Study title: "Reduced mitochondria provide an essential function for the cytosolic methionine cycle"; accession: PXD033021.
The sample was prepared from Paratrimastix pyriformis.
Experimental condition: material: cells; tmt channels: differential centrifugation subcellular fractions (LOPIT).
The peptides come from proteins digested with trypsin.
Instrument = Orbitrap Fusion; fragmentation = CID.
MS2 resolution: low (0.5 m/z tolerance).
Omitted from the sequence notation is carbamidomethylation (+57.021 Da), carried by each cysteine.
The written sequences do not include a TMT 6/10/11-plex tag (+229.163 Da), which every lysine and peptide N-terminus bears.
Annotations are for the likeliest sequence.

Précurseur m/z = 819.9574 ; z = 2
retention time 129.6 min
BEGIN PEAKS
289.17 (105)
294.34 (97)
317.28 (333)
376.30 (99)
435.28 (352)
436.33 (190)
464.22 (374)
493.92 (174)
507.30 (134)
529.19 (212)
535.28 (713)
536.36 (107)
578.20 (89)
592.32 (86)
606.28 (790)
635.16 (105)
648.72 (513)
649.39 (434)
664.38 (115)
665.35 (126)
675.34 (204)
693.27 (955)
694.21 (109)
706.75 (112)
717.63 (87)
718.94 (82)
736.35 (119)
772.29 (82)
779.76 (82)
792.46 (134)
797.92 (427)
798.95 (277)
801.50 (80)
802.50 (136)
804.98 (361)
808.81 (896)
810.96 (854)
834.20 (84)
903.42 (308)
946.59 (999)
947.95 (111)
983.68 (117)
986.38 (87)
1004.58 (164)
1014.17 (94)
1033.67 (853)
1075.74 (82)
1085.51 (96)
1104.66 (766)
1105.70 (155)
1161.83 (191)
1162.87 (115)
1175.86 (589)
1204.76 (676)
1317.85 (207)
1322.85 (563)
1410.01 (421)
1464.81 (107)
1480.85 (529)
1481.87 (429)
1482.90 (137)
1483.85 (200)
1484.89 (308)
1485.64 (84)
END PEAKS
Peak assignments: 289.17 a1; 317.28 b1; 435.28 y3; 464.22 b2; 507.30 a3; 535.28 b3; 536.36 b3 iso1; 606.28 b4; 635.16 y5; 665.35 a5; 675.34 b5-18; 693.27 b5; 694.21 b5 iso1; 736.35 y6; 810.96 parent-18(2+); 903.42 b7; 946.59 y8; 1004.58 b8; 1033.67 y9; 1075.74 b9; 1104.66 y10; 1105.70 y10 iso1; 1175.86 y11; 1204.76 b10; 1317.85 b11; 1322.85 y12; 1464.81 b12
Peptide: SFAASPLTAEIFR
Certainty: 99%
Mods: only the fixed ones
Chemical formula: C73[13C]4H120N17[15N]O21
Monoisotopic mass: 1637.8980 Da
Precursor error: +1.4 ppm
Matched intensity: 58%
Organism: Paratrimastix pyriformis
Precursor neutral mass: 1637.900 Da